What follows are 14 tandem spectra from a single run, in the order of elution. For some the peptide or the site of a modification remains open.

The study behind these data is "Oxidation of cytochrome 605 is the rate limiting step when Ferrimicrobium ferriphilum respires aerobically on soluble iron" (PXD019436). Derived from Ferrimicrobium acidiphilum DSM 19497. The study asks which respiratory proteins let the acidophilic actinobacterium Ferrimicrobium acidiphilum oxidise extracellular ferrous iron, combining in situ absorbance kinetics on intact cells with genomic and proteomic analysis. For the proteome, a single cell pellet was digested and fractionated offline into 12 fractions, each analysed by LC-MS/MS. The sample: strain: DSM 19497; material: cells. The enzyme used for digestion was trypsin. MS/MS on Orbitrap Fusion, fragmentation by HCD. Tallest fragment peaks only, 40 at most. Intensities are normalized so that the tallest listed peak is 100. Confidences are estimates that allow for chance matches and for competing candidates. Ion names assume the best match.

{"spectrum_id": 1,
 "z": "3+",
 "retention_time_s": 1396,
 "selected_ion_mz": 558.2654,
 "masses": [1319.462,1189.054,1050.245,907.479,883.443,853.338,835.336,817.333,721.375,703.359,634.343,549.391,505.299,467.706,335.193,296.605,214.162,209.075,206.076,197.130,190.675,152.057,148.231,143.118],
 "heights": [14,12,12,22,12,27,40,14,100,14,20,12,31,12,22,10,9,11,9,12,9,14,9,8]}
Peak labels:
  721.375 y7
  835.336 b7-H2O
  505.299 y5
  335.193 y3
  907.479 y9
  634.343 y6
  703.359 y7-H2O
  467.706 b8-H2O++
Possible peptides:
1. YSHNYTSVSEGLTSK: probable
Calculated mass: 1671.7740 Da
Share of listed intensity explained: 58%
Protein's organism: Ferrimicrobium acidiphilum
Precursor neutral mass: 1671.774 Da
Specificity: one end was not made by the enzyme

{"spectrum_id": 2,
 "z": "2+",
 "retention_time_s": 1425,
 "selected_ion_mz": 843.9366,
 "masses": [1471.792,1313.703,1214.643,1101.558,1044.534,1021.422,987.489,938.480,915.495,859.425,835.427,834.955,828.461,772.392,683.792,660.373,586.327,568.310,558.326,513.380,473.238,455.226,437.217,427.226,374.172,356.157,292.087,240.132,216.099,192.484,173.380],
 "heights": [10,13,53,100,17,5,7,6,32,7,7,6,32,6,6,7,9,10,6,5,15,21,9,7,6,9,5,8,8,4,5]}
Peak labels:
  1101.558 y12
  1214.643 y13
  828.461 y9
  915.495 y10
  455.226 b5-H2O
  1044.534 y11
  473.238 b5
  1313.703 y14
  568.310 b6-H2O
  1471.792 y16
  356.157 b4-H2O
  586.327 b6
  216.099 b2
  859.425 b9
  660.373 y7
  835.427 precursor-NH3++
  772.392 b8
  938.480 b10-H2O
  374.172 b4
  558.326 a6
Possible peptides:
1. SQGTVIGESPAAGQSVAK: probable
Calculated mass: 1685.8584 Da
Share of listed intensity explained: 85%
Protein's organism: Ferrimicrobium acidiphilum
Precursor neutral mass: 1685.859 Da
Specificity: one end was not made by the enzyme

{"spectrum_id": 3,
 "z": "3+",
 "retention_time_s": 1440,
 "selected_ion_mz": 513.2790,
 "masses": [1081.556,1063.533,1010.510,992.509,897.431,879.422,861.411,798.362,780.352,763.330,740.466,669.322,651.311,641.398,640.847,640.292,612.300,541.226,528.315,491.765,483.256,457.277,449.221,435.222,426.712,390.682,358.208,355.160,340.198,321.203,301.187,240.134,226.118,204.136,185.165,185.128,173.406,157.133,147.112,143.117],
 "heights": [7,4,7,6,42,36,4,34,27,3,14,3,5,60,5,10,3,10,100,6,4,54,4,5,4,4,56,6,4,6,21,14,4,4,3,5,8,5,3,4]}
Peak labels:
  528.315 y6
  641.398 y7
  358.208 y4
  457.277 y5
  897.431 b8
  879.422 b8-H2O
  798.362 b7
  780.352 b7-H2O
  301.187 y3
  740.466 y8
  240.134 b2-H2O
  541.226 int PQQ[+0.9840]GQ[+0.9840]
  640.292 int PQQ[+0.9840]GQ[+0.9840]V
  1010.510 b9
  1081.556 b10
  321.203 y7++
  355.160 int PQQ[+0.9840]
  992.509 b9-H2O
  651.311 b6-H2O
  640.847 y13++
  185.128 int LA
  157.133 int LA-CO
  340.198 y4-H2O
  226.118 int PQ
  483.256 b4
  449.221 b8++
  204.136 y2
  1063.533 b10-H2O
  390.682 b7-H2O++
  612.300 b5
  147.112 y1
  669.322 b6
Possible peptides:
1. EKPQQ[+0.9840]GQ[+0.9840]VLAVGPGK: probable
2. EKPQ[+0.9840]QGQ[+0.9840]VLAVGPGK: outside chance
Calculated mass: 1536.8148 Da
Share of listed intensity explained: 94%
Protein's organism: Ferrimicrobium acidiphilum
Precursor neutral mass: 1536.815 Da

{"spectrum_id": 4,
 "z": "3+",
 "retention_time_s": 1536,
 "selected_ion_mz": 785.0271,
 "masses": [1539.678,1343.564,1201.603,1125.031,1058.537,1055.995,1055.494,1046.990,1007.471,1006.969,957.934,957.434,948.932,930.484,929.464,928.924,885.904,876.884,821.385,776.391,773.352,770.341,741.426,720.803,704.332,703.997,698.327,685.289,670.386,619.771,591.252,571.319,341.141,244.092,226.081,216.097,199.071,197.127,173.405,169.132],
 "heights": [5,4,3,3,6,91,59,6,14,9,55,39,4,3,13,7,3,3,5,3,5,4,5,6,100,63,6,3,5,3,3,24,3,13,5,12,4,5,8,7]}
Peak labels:
  704.332 y20+++ isotope
  1055.995 y20++ isotope
  703.997 y20+++
  1055.494 y20++
  957.934 y18++ isotope
  957.434 y18++
  571.319 y5
  1007.471 y19++ isotope
  244.092 b2
  216.097 a2
  1006.969 y19++
  928.924 y17++
  1046.990 y20-NH3++
  1058.537 y10
  226.081 b2-H2O
  670.386 y6
  821.385 y15++
  741.426 y7
  948.932 y18-NH3++
  341.141 b3
  876.884 y16-NH3++
Possible peptides:
1. NEPVGSQASC[+57.0215]HQEGMAVPIGER: probable
Calculated mass: 2352.0587 Da
Share of listed intensity explained: 85%
Protein's organism: Ferrimicrobium acidiphilum
Precursor neutral mass: 2352.059 Da
Specificity: one end was not made by the enzyme

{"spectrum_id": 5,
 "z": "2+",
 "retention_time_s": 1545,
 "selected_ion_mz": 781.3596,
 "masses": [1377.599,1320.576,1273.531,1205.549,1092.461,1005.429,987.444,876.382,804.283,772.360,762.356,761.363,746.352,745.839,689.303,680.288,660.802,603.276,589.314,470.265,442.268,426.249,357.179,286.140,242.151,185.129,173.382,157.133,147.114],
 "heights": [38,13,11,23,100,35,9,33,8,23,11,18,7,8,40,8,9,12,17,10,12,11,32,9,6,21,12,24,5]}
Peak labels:
  1092.461 y10
  689.303 y13++
  1377.599 y13
  1005.429 y9
  876.382 y8
  357.179 b4
  157.133 a2
  1205.549 y11
  772.360 precursor-H2O++
  185.129 b2
  761.363 y7
  589.314 y5
  1320.576 y12
  603.276 y11++
  442.268 a5
  426.249 y4
  1273.531 b12
  470.265 b5
  286.140 int LGD
  660.802 y12++
  680.288 y13-H2O++
  745.839 y14++
  242.151 b3
  147.114 y1
Possible peptides:
1. ALGDLSEN[+0.9840]GDYHAAK: secure
Calculated mass: 1560.7056 Da
Share of listed intensity explained: 92%
Protein's organism: Ferrimicrobium acidiphilum
Precursor neutral mass: 1560.705 Da

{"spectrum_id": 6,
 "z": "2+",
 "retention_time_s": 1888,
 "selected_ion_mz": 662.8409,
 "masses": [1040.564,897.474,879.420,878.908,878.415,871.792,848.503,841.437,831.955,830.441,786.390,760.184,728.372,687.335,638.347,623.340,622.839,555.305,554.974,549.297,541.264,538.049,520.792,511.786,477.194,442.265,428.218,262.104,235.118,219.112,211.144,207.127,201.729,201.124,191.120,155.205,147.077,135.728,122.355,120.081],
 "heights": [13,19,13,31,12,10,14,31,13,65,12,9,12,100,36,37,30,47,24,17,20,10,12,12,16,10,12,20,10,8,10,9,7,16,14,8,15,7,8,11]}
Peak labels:
  687.335 y6
  638.347 b7
  541.264 int PLSQD
  262.104 y2
  897.474 y8
  477.194 y4
  147.077 y1
  848.503 b9
  428.218 b5
Possible peptides:
1. VAAGEPLPLSQDQ: favoured
Precursor neutral mass: 1323.667 Da

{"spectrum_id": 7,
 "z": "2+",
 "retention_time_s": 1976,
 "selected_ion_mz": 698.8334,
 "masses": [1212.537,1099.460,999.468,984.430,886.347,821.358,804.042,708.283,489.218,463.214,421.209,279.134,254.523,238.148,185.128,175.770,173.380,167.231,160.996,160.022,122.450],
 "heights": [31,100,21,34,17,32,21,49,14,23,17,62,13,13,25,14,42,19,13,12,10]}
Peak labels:
  1099.460 y9
  708.283 y6
  984.430 y8
  821.358 y7
  1212.537 y10
  185.128 b2
Possible peptides:
1. LAIDYLDTDSRD: probable
Calculated mass: 1395.6518 Da
Share of listed intensity explained: 46%
Protein's organism: Ferrimicrobium acidiphilum
Precursor neutral mass: 1395.652 Da
Specificity: one end was not made by the enzyme

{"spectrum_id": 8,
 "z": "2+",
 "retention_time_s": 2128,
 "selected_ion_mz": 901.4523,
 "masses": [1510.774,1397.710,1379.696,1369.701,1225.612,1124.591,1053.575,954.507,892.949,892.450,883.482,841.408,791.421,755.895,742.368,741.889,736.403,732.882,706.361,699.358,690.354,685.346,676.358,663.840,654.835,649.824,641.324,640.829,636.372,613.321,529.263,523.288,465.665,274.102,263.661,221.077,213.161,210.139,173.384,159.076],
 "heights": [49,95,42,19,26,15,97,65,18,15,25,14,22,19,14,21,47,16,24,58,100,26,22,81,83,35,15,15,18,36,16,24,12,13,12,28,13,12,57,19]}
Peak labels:
  690.354 b14-H2O++
  1053.575 b10
  1397.710 b14
  654.835 b13-H2O++
  663.840 b13++
  954.507 b9
  699.358 b14++
  1510.774 b15
  736.403 b7
  1379.696 b14-H2O
  613.321 b12++
  649.824 y13-H2O++
  221.077 y2
  1225.612 b12
  883.482 b8
  791.421 b16++
  159.076 int AS
  755.895 b15++
  892.949 precursor-NH3++
  892.450 precursor-H2O++
  274.102 y3-H2O
  213.161 b2
Possible peptides:
1. VIGSEHIFAVGDTALASD: secure
Calculated mass: 1800.8894 Da
Share of listed intensity explained: 74%
Protein's organism: Ferrimicrobium acidiphilum
Precursor neutral mass: 1800.890 Da
Specificity: one end was not made by the enzyme

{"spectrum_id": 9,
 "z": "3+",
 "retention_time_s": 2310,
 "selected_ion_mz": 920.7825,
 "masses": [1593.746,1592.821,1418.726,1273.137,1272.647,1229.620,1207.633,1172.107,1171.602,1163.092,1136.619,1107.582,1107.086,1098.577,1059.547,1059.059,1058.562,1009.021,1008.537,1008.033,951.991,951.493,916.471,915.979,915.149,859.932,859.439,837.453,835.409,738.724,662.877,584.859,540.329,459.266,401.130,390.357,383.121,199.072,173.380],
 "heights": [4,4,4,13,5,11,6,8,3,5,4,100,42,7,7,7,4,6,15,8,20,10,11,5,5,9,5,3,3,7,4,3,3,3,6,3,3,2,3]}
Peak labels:
  1107.582 y19++
  951.991 y16++
  1008.537 y17++
  916.471 y15++
  859.932 y14++
  1172.107 y20++ isotope
  1059.059 y18++
  1098.577 y19-H2O++
  401.130 b4-H2O
  1272.647 y22++
  1163.092 y20-NH3++
  1171.602 y20++
  199.072 b2-H2O
Possible peptides:
1. ESSDQPTLAIEELDNSDFVQ[+0.9840]RPLR: uncertain
2. ESSDQPTLAIEELDN[+0.9840]SDFVQRPLR: outside chance
Precursor neutral mass: 2759.326 Da

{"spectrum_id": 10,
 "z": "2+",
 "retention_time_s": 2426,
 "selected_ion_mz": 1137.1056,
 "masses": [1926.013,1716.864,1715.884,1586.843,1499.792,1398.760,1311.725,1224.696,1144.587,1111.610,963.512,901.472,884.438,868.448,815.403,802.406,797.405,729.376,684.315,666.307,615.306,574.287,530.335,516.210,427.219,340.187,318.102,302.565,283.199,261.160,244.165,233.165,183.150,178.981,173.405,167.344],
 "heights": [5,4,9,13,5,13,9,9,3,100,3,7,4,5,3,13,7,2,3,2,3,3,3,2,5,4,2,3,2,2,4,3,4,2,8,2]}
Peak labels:
  1111.610 y11
  1398.760 y14
  1586.843 y16
  802.406 y8
  1311.725 y13
  1224.696 y12
  1715.884 y17
  901.472 y9
  1499.792 y15
  427.219 int SPIE
  1926.013 y19
  340.187 int PIE
  884.438 y9-NH3
  244.165 y2
  963.512 y19++
  1144.587 b11-H2O
  233.165 a2
  261.160 b2
Possible peptides:
1. FISPIESTSSIPIVGANSTQPK: secure
Calculated mass: 2272.1951 Da
Share of listed intensity explained: 78%
Protein's organism: Ferrimicrobium acidiphilum
Precursor neutral mass: 2272.197 Da
Specificity: one end was not made by the enzyme

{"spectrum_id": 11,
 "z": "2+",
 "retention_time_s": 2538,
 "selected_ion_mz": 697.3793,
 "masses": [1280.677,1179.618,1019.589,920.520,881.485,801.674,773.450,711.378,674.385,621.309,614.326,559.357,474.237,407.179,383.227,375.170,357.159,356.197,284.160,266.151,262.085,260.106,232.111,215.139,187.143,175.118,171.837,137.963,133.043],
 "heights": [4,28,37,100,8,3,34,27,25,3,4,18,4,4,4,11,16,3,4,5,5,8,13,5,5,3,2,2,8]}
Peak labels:
  920.520 y8
  1019.589 y9
  773.450 y7
  1179.618 y10
  674.385 y6
  559.357 y5
  357.159 b3-H2O
  232.111 int C[+57.0215]V-CO
  375.170 b3
  260.106 int C[+57.0215]V
  133.043 Imm-C(cam)
  187.143 a2
  215.139 b2
  262.085 int TC[+57.0215]
  1280.677 y11
  474.237 b4
  621.309 b5
  175.118 y1
Possible peptides:
1. LTC[+57.0215]VFVDTGLLR: secure
Calculated mass: 1392.7435 Da
Share of listed intensity explained: 83%
Protein's organism: Ferrimicrobium acidiphilum
Precursor neutral mass: 1392.744 Da
Specificity: one end was not made by the enzyme

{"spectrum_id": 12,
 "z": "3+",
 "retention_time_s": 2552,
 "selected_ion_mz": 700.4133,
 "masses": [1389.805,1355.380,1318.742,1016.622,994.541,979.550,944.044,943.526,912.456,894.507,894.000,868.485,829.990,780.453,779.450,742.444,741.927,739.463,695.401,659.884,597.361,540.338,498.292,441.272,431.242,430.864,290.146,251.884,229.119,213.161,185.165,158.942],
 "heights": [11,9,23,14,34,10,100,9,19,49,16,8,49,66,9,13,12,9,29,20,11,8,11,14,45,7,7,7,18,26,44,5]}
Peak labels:
  944.044 y17++
  780.453 y14++
  829.990 y15++
  894.507 y16++
  185.165 a2
  994.541 y8
  695.401 y12++
  213.161 b2
  659.884 y11++
  229.119 int VE
  441.272 b4
  1389.805 y12
  597.361 b6
  540.338 b5
Possible peptides:
1. LVVEVGIAPVKP[+15.9949]AEFVIFR: outside chance
Precursor neutral mass: 2098.218 Da

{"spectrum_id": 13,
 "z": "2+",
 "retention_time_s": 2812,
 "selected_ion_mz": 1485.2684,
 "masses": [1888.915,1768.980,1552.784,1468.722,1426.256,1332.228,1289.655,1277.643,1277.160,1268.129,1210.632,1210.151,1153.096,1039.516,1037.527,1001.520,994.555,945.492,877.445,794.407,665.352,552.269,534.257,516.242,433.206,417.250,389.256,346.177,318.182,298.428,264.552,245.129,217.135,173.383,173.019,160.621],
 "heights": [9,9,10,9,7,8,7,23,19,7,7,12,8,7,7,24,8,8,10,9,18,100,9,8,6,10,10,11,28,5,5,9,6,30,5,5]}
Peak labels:
  552.269 y5
  318.182 b3
  1277.160 y24++
  665.352 y6
  346.177 int PFT
  417.250 b4
  389.256 a4
  1552.784 y14
  534.257 y5-H2O
  245.129 int PF
  1153.096 b22++
  1268.129 y24-H2O++
  1289.655 b13
  217.135 int PF-CO
  433.206 int PFTS
Possible peptides:
1. AVFVPNASYSGPVKPSLSQFVELPFTST: probable
Calculated mass: 2968.5222 Da
Share of listed intensity explained: 55%
Protein's organism: Ferrimicrobium acidiphilum
Precursor neutral mass: 2968.522 Da
Specificity: one end was not made by the enzyme

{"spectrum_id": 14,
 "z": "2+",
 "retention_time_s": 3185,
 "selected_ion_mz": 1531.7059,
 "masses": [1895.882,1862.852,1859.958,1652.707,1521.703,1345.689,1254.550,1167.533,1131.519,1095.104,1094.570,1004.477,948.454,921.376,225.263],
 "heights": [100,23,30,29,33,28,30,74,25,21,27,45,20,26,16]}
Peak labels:
  1895.882 b19
  1167.533 b12
  1004.477 y9
  1521.703 y14
  1254.550 y11
  948.454 y17++
Possible peptides:
1. TASSYDGAGFPIPNYGPISYPNYVN[+0.9840]GDPK: uncertain
2. TASSYDGAGFPIPNYGPISYPN[+0.9840]YVNGDPK: outside chance
Precursor neutral mass: 3061.397 Da